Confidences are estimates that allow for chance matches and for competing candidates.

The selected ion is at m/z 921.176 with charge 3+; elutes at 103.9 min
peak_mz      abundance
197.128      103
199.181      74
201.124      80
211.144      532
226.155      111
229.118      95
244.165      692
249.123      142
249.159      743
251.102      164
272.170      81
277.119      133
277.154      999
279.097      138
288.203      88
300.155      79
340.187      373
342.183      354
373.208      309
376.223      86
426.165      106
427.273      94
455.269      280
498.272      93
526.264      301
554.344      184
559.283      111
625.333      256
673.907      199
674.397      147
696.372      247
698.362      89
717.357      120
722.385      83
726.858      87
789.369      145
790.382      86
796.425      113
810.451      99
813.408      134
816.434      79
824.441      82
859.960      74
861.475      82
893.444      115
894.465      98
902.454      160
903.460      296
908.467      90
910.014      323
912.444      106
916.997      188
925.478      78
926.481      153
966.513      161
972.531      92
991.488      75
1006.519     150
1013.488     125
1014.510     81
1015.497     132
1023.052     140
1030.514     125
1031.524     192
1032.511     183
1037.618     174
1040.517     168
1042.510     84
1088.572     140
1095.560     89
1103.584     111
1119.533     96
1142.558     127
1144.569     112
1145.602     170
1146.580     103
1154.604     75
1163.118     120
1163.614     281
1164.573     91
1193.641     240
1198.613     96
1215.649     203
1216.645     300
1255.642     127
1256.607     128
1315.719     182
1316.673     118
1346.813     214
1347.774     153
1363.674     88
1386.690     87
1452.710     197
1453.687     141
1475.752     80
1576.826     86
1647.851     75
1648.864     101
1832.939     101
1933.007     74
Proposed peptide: IYVPLMLVNAADDPLVHESLLTIPK - very likely
Theoretical neutral mass: 2760.5136 Da
Intensity explained: 35%
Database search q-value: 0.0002
Protein match: Monoacylglycerol lipase ABHD2 (Abhd2, Q9QXM0)
Position in protein: 333-357
Species: Mus musculus
Neutral mass: 2760.506 Da
Ions assigned: 226.155 -> y2-H2O, 244.165 -> y2, 249.159 -> a2, 277.154 -> b2, 342.183 -> PLM internal, 376.223 -> b3, 455.269 -> b4-H2O, 554.344 -> y5-NH3, 673.907 -> y12^2+, 824.441 -> y15^2+, 859.960 -> y16^2+, 908.467 -> y17-NH3^2+, 916.997 -> y17^2+, 966.513 -> y18^2+, 1023.052 -> y19^2+, 1030.514 -> b19-H2O^2+, 1037.618 -> y9, 1088.572 -> y20^2+, 1193.641 -> y22^2+, 1315.719 -> y24-H2O^2+, 1346.813 -> y12, 1576.826 -> y14, 1647.851 -> y15, 1648.864 -> y15 isotope, 1832.939 -> y17

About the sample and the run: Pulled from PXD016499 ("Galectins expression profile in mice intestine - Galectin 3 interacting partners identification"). Source species: Mus musculus. Recorded for this sample: strain: C57BL/6; material: jejunum enterocytes. Proteins were digested with trypsin. The technique used to fragment the peptides was HCD.